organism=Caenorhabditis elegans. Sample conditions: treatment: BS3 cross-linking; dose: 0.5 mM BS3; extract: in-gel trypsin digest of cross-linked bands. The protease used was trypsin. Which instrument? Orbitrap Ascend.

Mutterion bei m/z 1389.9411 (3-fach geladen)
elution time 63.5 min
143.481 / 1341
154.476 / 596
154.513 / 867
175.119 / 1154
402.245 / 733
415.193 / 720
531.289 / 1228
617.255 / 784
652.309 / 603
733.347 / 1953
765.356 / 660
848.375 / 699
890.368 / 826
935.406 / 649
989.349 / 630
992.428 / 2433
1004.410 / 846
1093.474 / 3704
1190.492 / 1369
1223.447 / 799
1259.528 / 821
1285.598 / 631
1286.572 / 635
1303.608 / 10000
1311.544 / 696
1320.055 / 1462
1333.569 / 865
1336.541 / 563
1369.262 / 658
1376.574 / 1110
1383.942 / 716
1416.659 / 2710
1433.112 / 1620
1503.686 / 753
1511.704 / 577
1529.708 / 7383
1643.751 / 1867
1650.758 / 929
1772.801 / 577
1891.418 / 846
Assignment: GNKDSDC[+57.0215]LNWLLSFSGFRC[+47.9847]M[+15.9949]ENPEPITGSDSDENLR
Posterior probability: 80%
Runners-up: none found
Fragment annotation:
m/z 175.119: y1
m/z 402.245: y3
m/z 415.193: b4
m/z 531.289: y4
m/z 617.255: b6
m/z 652.309: y12^2
m/z 733.347: y6
m/z 765.356: y14^2
m/z 848.375: y7
m/z 890.368: b8
m/z 935.406: y8
m/z 992.428: y9
m/z 1004.410: b9
m/z 1093.474: y10
m/z 1190.492: b10
m/z 1259.528: y22^2
m/z 1285.598: y12-H2O
m/z 1303.608: y12
m/z 1311.544: b22-NH3^2
m/z 1320.055: b22^2
m/z 1376.574: y24^2
m/z 1383.942: p-H2O^3
m/z 1416.659: b12
m/z 1433.112: b24^2
m/z 1503.686: b13
m/z 1511.704: y14-H2O
m/z 1529.708: y14
m/z 1643.751: y15
m/z 1650.758: b14
m/z 1772.801: y16